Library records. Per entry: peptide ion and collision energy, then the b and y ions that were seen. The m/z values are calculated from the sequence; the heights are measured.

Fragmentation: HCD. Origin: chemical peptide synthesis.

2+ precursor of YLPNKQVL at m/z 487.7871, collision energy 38
132.102 | 100.0 y1+
231.170 | 24.1 y2+
277.155 | 48.6 b2+
349.713 | 88.3 y6++
359.229 | 20.6 y3+
487.324 | 93.8 y4+
601.367 | 43.7 y5+
616.345 | 3.6 b5+
698.420 | 88.1 y6+
744.404 | 22.2 b6+

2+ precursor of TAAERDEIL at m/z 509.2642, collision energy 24
132.102 | 36.9 y1+
173.092 | 45.8 b2+
244.129 | 6.1 b3+
245.186 | 11.5 y2+
322.654 | 0.7 b6++
373.172 | 3.2 b4+
387.175 | 28.0 b7++
423.222 | 3.9 y7++
443.717 | 28.6 b8++
458.740 | 1.9 y8++
529.273 | 2.3 b5+
644.300 | 2.1 b6+
645.357 | 4.8 y5+
773.342 | 91.4 b7+
845.436 | 100.0 y7+
886.427 | 73.0 b8+
916.473 | 8.9 y8+

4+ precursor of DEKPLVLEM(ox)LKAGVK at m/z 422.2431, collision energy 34
147.113 | 100.0 y1+
152.105 | 1.8 y3++
245.077 | 11.7 b2+
246.181 | 10.0 y2+
303.203 | 10.9 y3+
335.532 | 4.4 y9+++
373.172 | 9.5 b3+
374.240 | 32.5 y4+
381.731 | 24.3 y7++
406.249 | 3.9 y11+++
438.244 | 6.8 b11+++
438.600 | 3.8 y12+++
446.252 | 35.6 y8++
470.225 | 10.6 b4+
502.335 | 30.0 y5+
502.794 | 80.2 y9++
552.328 | 15.8 y10++
583.309 | 63.8 b5+
608.870 | 2.8 y11++
615.419 | 23.4 y6+
657.397 | 4.1 y12++
682.377 | 13.1 b6+
762.454 | 19.2 y7+
891.497 | 13.7 y8+

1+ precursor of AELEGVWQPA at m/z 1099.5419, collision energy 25
187.108 | 9.8 y2+
500.235 | 8.6 b5+
501.246 | 20.4 y4+
599.304 | 68.7 b6+
785.383 | 52.7 b7+
913.441 | 100.0 b8+
1010.494 | 10.8 b9+

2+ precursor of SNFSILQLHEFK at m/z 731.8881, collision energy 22
147.113 | 15.5 y1+
202.082 | 52.4 b2+
294.181 | 37.4 y2+
349.151 | 32.0 b3+
423.224 | 30.1 y3+
436.183 | 23.0 b4+
514.300 | 3.6 y8++
549.267 | 14.8 b5+
557.816 | 14.7 y9++
560.283 | 46.1 y4+
631.351 | 72.6 y10++
662.351 | 13.4 b6+
673.367 | 32.0 y5+
688.372 | 10.9 y11++
790.409 | 10.1 b7+
801.425 | 52.2 y6+
903.493 | 13.7 b8+
914.509 | 100.0 y7+
1027.594 | 32.0 y8+
1040.552 | 23.7 b9+
1114.625 | 59.6 y9+
1169.595 | 27.1 b10+
1261.694 | 20.1 y10+
1316.663 | 15.8 b11+

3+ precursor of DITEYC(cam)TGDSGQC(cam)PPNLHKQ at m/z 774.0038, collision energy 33
147.076 | 62.2 y1+
229.118 | 61.7 b2+
275.171 | 27.4 y2+
330.166 | 19.3 b3+
368.709 | 4.1 y6++
412.230 | 24.0 y3+
417.235 | 15.8 y7++
459.209 | 6.7 b4+
497.250 | 3.1 y8++
525.314 | 6.4 y4+
589.790 | 3.2 y10++
633.306 | 7.4 y11++
639.357 | 3.8 y5+
719.331 | 13.6 y13++
736.410 | 25.0 y6+
769.854 | 11.4 y14++
833.463 | 100.0 y7+
849.870 | 7.6 y15++
931.401 | 14.6 y16++
993.493 | 14.6 y8+
1178.573 | 5.3 y10+
1265.606 | 6.4 y11+
1437.654 | 2.9 y13+

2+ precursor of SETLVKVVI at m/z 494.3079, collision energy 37
132.102 | 54.2 y1+
217.082 | 100.0 b2+
231.170 | 23.2 y2+
318.130 | 37.6 b3+
330.239 | 2.7 y3+
379.226 | 1.2 b7++
431.214 | 26.8 b4+
458.334 | 23.3 y4+
530.282 | 15.1 b5+
557.402 | 15.4 y5+
658.377 | 2.9 b6+
670.486 | 2.4 y6+
757.445 | 30.1 b7+
771.534 | 1.9 y7+
856.514 | 2.5 b8+

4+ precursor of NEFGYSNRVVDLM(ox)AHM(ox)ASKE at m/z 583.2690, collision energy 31
148.060 | 77.6 y1+
244.093 | 77.6 b2+
276.155 | 13.1 y2+
359.663 | 7.6 y6++
391.161 | 21.9 b3+
395.182 | 5.3 y7++
434.225 | 7.6 y4+
468.699 | 6.4 y8++
525.241 | 27.9 y9++
544.933 | 4.8 y14+++
573.943 | 33.6 y15+++
581.260 | 9.5 y5+
582.755 | 7.1 y10++
628.298 | 25.7 y16+++
632.289 | 8.1 y11++
647.305 | 100.0 y17+++
696.328 | 88.6 y18+++
718.319 | 9.8 y6+
759.874 | 3.7 y13++
789.356 | 15.8 y7+
860.411 | 7.1 y15++
941.943 | 3.8 y16++
970.454 | 13.6 y17++
1164.502 | 3.3 y10+

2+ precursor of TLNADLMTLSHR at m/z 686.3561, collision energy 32
175.119 | 31.7 y1+
215.139 | 65.8 b2+
312.178 | 15.3 y2+
329.182 | 35.7 b3+
372.695 | 1.4 y6++
399.210 | 43.9 y3+
400.219 | 15.8 b4+
429.237 | 3.8 y7++
486.750 | 10.3 y8++
512.294 | 26.7 y4+
515.246 | 15.3 b5+
522.269 | 8.7 y9++
579.290 | 41.8 y10++
613.342 | 75.4 y5+
628.330 | 6.3 b6+
635.832 | 7.6 y11++
744.382 | 95.7 y6+
759.371 | 2.1 b7+
857.466 | 65.7 y7+
860.418 | 1.0 b8+
972.493 | 100.0 y8+
973.502 | 29.9 b9+
1043.530 | 51.0 y9+
1157.573 | 92.3 y10+
1197.593 | 0.5 b11+
1270.657 | 1.0 y11+

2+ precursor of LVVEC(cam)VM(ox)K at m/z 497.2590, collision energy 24
147.113 | 1.8 y1+
213.160 | 48.8 b2+
294.148 | 2.7 y2+
312.228 | 4.1 b3+
341.649 | 0.3 y5++
391.183 | 17.0 y6++
393.217 | 1.6 y3+
440.717 | 2.3 y7++
441.271 | 0.9 b4+
553.247 | 8.9 y4+
601.301 | 0.3 b5+
682.290 | 22.3 y5+
700.370 | 0.4 b6+
781.358 | 100.0 y6+
847.405 | 0.7 b7+
880.427 | 8.0 y7+

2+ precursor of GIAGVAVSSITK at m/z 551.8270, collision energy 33
147.113 | 4.0 y1+
171.113 | 50.7 b2+
242.150 | 10.5 b3+
248.160 | 17.6 y2+
299.171 | 24.1 b4+
361.245 | 5.1 y3+
398.240 | 6.7 b5+
448.277 | 14.0 y4+
469.277 | 1.9 b6+
535.309 | 33.6 y5+
634.377 | 35.7 y6+
705.414 | 100.0 y7+
804.483 | 13.8 y8+
861.504 | 51.6 y9+
932.541 | 63.5 y10+

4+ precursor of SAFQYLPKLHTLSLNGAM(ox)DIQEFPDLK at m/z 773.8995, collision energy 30
147.113 | 28.6 y1+
159.076 | 14.2 b2+
260.197 | 52.9 y2+
306.145 | 12.1 b3+
310.176 | 3.5 y5++
375.224 | 5.7 y3+
434.203 | 19.3 b4+
472.277 | 100.0 y4+
597.267 | 31.5 b5+
619.345 | 50.1 y5+
643.848 | 6.5 b11++
700.390 | 3.6 b12++
710.351 | 37.1 b6+
743.906 | 14.4 b13++
748.388 | 58.4 y6+
857.470 | 16.8 b15++
876.446 | 98.4 y7+
885.981 | 34.3 b16++
921.499 | 30.5 b17++
954.475 | 13.3 y17++
989.530 | 14.1 y8+
1002.520 | 11.4 y26+++
1052.530 | 46.2 b19++
1104.557 | 25.7 y9+
1251.593 | 6.2 y10+